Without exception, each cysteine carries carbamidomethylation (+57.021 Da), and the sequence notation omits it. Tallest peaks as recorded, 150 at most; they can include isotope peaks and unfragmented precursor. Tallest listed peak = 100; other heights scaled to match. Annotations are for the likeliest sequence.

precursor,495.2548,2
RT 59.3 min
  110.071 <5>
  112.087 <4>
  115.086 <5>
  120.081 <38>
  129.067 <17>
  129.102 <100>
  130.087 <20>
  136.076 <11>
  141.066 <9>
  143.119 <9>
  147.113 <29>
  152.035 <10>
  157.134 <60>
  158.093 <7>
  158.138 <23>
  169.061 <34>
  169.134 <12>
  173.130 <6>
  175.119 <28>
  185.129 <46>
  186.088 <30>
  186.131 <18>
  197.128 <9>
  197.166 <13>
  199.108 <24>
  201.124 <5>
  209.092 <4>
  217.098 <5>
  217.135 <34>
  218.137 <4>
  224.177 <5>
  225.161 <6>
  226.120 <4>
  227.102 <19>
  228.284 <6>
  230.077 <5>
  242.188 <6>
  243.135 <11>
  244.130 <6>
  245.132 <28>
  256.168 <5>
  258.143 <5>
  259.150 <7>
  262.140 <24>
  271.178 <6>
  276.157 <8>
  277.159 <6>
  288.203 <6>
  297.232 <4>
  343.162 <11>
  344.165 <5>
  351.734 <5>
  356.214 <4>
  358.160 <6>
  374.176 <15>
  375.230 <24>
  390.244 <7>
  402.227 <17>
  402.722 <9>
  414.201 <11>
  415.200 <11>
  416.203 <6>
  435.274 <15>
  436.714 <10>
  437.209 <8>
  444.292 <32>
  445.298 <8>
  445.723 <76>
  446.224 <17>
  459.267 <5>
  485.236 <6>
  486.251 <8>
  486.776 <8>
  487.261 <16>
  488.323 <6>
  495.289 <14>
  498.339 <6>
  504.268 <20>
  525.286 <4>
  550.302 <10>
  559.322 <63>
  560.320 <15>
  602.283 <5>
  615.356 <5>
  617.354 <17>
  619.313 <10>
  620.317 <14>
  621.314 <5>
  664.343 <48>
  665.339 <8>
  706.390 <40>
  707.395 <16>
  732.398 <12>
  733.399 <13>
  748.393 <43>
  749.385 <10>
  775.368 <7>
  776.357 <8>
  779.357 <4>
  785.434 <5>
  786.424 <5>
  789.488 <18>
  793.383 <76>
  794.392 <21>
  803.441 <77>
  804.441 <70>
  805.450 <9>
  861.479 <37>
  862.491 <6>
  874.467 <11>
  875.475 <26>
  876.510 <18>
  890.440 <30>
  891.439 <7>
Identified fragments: 175.119 y1 +R, 288.203 y2 +L, 435.274 y3 +F, 550.302 y4 +D, 664.343 y5 +N, 793.383 y6 +E, 890.440 y7 +P, 445.723 y7²⁺, 197.128 b2 +VP, 158.093 y1-NH3, 271.178 y2-NH3, 775.368 y6-H2O, 776.357 y6-NH3, 436.714 y7-H2O²⁺, 437.209 y7-NH3²⁺, 169.134 a2, 486.251 prec-H2O²⁺, 112.087 immonium R-NH3, 120.081 immonium F, 446.224 y7²⁺ iso1, 794.392 y6 iso1, 891.439 y7 iso1
Assignment: VPENDFLR
How sure: 99%
Other contenders: n/a
Modified residues: none | Formula: C44H68N12O14 | Theoretical neutral mass: 988.4978 Da | Explained intensity: 23% | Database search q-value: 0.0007 | Species: Bombyx mori
Probable co-eluting peptide: KLMIELDK (2+, m/z 495.29): 147.113 y1, 242.188 b2, 262.140 y2, 504.268 y4, 615.356 b5, 617.354 y5, 748.393 y6, 861.479 y7

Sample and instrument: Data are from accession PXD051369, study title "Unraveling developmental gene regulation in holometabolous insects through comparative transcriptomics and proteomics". Biological source: Bombyx mori. Proteins were proteolysed with trypsin. Instrument: Orbitrap Exploris 480 (fragmentation by HCD).